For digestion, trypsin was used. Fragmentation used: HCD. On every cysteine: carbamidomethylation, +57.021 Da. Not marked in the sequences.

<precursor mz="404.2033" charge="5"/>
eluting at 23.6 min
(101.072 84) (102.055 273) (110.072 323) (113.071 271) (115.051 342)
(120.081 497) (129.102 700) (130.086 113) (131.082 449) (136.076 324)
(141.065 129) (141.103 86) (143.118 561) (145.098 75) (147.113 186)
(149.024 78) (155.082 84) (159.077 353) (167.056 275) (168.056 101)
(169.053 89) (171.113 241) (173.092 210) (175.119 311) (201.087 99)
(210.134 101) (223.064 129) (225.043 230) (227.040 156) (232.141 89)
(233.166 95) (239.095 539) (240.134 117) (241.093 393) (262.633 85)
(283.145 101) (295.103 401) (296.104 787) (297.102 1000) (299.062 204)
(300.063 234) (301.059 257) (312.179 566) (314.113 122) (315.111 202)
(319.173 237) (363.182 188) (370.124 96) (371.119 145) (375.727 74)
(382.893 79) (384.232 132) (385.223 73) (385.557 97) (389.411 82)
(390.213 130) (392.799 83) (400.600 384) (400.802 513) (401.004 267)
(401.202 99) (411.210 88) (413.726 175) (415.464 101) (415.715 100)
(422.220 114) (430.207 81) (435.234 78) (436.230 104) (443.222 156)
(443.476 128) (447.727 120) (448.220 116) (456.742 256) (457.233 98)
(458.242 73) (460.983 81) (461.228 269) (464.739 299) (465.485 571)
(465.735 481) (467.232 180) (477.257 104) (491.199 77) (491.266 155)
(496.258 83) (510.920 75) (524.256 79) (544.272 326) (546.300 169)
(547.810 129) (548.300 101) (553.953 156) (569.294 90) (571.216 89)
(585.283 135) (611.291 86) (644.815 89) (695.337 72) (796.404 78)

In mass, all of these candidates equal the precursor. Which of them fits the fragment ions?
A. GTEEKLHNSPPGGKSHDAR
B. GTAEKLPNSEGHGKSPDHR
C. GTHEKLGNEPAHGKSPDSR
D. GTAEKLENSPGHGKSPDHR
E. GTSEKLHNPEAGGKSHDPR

D
b and y ions matched in the spectrum: 3 for A, 9 for B, 2 for C, 15 for D and 7 for E.

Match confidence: confident, 99%
Peak assignments: [(102.06, "imm. E"), (110.07, "imm. H"), (131.08, "a2"), (141.07, "b2-18"), (159.08, "b2"), (175.12, "y1"), (262.63, "y4^2"), (312.18, "y2"), (363.18, "y10^3"), (392.80, "y18^5"), (400.60, "precursor-18^5"), (400.80, "precursor-17^5"), (401.00, "precursor-17^5 isotope"), (401.20, "precursor-17^5 2nd isotope"), (422.22, "b8^2"), (430.21, "y12^3"), (465.74, "b9^2"), (467.23, "y8^2"), (477.26, "int PGHGK"), (510.92, "y14^3"), (524.26, "y4"), (544.27, "y10^2"), (611.29, "y5"), (644.82, "y12^2"), (695.34, "b14-17^2"), (796.40, "y7")]